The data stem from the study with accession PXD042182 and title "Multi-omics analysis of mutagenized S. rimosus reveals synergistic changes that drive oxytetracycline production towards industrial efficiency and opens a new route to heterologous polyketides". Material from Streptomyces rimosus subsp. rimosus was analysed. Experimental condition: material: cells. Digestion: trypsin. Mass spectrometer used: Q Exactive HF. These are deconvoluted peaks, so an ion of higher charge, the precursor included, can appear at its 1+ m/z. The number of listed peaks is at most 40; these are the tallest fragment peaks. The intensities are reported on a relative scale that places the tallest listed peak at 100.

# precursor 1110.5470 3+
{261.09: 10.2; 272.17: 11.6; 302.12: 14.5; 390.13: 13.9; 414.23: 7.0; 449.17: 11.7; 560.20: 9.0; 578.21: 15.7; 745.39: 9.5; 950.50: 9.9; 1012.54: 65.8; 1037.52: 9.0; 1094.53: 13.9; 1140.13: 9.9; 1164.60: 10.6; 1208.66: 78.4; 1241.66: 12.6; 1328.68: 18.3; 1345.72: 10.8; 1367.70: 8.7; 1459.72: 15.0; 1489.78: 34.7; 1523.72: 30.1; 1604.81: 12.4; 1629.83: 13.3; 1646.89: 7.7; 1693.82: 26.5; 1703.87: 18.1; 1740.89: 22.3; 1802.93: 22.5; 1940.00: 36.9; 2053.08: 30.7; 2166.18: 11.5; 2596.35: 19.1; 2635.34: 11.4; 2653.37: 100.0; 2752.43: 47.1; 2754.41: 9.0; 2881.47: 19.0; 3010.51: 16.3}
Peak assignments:
261.09	int(ME)
302.12	b3-H2O
390.13	int(MEE)
449.17	b4
560.20	b5-H2O
578.21	b5
745.39	y14^2
1012.54	y9
1140.13	y21^2
1208.66	y11
1345.72	y12
1489.78	y14
1604.81	y15
1703.87	y16
1802.93	y17
1940.00	y18
2053.08	y19
2166.18	y20
2596.35	y24
2635.34	y25-H2O
2653.37	y25
2752.43	y26
2881.47	y27
3010.51	y28
ID: STMEEVGDSDLILHVVDGSHPVPEEQLAAVR (confidence 99%)
Modifications: none | Calculated monoisotopic mass: 3328.6245 Da | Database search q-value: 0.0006 | Measured neutral mass: 3328.619 Da